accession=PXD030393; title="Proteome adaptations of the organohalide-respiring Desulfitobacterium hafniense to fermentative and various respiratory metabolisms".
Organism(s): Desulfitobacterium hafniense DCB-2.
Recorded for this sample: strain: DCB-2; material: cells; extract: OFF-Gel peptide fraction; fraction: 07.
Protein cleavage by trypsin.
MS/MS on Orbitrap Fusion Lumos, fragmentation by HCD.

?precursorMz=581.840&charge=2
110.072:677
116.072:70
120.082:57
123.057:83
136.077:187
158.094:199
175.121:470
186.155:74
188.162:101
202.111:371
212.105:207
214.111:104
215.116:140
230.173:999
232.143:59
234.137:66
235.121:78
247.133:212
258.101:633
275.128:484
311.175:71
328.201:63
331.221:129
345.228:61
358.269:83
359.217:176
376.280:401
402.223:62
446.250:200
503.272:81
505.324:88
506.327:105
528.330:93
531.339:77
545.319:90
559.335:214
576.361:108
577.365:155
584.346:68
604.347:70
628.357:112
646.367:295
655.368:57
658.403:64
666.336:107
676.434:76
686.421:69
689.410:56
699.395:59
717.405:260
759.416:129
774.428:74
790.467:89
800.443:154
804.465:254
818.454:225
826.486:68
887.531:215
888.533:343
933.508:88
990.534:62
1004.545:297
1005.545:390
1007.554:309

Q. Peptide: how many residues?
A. 9 residues in total.

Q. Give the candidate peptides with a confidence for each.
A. [+229.1629]-ESLSATLGR 0.99

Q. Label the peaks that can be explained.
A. 175.121 [y1], 232.143 [y2], 345.228 [y3], 604.347 [y6], 804.465 [y8], 359.217 [b1], 446.250 [b2], 559.335 [b3], 646.367 [b4], 717.405 [b5], 818.454 [b6], 158.094 [y1-NH3], 215.116 [y2-NH3], 328.201 [y3-NH3], 628.357 [b4-H2O], 699.395 [b5-H2O], 800.443 [b6-H2O], 331.221 [a1], 531.339 [a3], 689.410 [a5], 230.173 [intact tag]